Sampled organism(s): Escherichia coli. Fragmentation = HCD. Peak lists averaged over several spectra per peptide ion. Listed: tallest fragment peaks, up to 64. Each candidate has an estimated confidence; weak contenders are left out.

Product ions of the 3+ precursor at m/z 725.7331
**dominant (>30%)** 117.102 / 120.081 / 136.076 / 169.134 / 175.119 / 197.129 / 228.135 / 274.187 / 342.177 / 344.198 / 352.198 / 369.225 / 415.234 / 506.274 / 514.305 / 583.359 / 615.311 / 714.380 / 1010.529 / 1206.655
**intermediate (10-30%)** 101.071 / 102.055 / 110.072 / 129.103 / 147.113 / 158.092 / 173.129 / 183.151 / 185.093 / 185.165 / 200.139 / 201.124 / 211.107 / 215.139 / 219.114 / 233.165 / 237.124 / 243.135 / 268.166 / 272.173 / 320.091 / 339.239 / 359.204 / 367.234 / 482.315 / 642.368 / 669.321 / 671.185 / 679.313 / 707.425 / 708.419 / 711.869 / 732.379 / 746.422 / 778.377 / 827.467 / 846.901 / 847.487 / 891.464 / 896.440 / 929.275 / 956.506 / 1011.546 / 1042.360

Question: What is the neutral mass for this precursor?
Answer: 2174.177 Da, which is the difference m/z − 1.00728 multiplied by 3.

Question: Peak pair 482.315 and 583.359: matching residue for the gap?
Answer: Taking the difference yields 101.044, in agreement with threonine (T), residue mass 101.048.

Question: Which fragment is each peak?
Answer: 175.119 is y1 +R, 272.173 is y2 +P, 369.225 is y3 +P, 482.315 is y4 +L, 583.359 is y5 +T, 746.422 is y6 +Y, 1010.529 is y8 +YT, 1206.655 is y10 +PV, 228.135 is b2 +VQ, 642.368 is b6, 158.092 is y1-NH3, 352.198 is y3-NH3, 415.234 is y7-H2O 2+, 211.107 is b2-NH3, 200.139 is a2, 344.198 is int PVF, 514.305 is int PVFAV, 101.071 is imm Q, 120.081 is imm F, 136.076 is imm Y, 1011.546 is y8 isotope

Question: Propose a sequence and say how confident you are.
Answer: VQPVFAVLDPVYTYTLPPR
Chance of being right: 0.99

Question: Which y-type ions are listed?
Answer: y1, y2, y3, y4, y5, y6, y8 and y10.